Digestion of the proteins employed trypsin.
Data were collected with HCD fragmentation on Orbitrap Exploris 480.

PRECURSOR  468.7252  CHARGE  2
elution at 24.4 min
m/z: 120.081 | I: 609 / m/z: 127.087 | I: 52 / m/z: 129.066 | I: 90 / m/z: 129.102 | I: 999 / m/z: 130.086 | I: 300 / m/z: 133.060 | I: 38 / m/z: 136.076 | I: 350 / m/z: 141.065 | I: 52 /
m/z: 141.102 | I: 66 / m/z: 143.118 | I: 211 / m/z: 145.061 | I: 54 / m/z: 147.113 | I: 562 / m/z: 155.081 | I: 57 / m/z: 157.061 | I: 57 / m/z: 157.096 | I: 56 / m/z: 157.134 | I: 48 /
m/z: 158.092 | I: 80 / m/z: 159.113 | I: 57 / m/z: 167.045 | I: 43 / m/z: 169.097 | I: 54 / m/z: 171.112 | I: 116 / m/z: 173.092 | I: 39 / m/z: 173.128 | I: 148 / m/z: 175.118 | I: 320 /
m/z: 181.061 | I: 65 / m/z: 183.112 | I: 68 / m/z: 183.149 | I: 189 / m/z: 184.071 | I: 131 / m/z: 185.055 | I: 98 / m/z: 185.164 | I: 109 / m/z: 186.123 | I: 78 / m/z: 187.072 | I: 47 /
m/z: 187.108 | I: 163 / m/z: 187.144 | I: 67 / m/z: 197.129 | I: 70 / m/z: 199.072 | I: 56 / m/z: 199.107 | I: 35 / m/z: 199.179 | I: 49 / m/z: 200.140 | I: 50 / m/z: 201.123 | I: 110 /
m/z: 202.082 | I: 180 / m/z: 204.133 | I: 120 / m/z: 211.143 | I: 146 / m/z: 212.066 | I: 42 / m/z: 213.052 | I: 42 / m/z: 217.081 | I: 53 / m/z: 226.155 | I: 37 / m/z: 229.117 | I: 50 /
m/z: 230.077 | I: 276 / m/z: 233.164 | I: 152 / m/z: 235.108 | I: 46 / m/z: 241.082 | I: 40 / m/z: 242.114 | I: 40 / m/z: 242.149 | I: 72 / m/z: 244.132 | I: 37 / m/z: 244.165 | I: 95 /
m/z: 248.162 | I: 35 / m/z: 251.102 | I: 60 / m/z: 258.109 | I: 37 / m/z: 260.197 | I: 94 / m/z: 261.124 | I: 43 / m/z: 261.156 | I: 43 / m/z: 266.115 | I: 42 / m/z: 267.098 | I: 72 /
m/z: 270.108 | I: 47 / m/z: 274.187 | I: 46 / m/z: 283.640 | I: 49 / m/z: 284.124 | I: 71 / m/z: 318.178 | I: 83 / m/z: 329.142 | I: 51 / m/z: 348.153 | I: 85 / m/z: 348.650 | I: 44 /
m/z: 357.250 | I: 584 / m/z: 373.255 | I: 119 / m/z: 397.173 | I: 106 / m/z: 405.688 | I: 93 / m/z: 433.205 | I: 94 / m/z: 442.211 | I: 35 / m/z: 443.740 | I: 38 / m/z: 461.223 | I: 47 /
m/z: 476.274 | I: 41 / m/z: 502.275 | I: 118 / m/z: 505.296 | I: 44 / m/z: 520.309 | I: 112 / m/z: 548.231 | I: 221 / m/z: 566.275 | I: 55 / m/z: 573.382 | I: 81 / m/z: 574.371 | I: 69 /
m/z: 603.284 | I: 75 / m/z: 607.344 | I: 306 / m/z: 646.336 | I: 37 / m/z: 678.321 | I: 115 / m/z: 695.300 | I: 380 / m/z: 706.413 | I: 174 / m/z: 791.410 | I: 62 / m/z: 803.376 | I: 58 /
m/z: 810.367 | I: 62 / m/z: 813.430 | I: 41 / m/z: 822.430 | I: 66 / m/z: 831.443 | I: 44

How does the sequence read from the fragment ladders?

The precursor appears at m/z 468.7252 with charge 2+; its neutral mass is 935.436 Da.

The y ladder begins at 19.018 (water plus a proton) and is read from the C-terminus:
y1 147.113: +128.095 = K
y2 204.133: +57.020 = G
y3 318.178: +114.045 = N
y4 433.205: +115.027 = D
y5 548.231: +115.026 = D
y6 695.300: +147.069 = F
Beyond the last y ion, up to the whole peptide (MH+): 241.14 = a gap (could be L/I + Q, in either order)

Take a proton (1.007) as the start and read the b series from the N-terminus:
b 129.066: +128.059 = a gap (could be Q, or A + G, in either order)
b 242.149: +113.083 = L/I

What the steps support is [128.059]LFDDNGK; they leave the rest open. L is written for L/I.

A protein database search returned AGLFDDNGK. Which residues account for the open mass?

128.059 = AG (calculated 128.059)
The peptide's calculated mass is 935.435 Da.

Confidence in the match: near certain, 99%
Assignments:
m/z 147.113: y1
m/z 204.133: y2
m/z 318.178: y3
m/z 433.205: y4
m/z 548.231: y5
m/z 695.300: y6
m/z 348.153: y6^2+
m/z 129.066: b2
m/z 242.149: b3
m/z 129.102: y1-H2O
m/z 130.086: y1-NH3
m/z 186.123: y2-H2O
m/z 187.108: y2-NH3
m/z 120.081: imm(F)
Likely interfering peptide: NDVSYPIK, charge 2, m/z 468.25; its peaks: b2 230.077, y2 260.197, y3 357.250, y4 520.309, y5 607.344, y6 706.413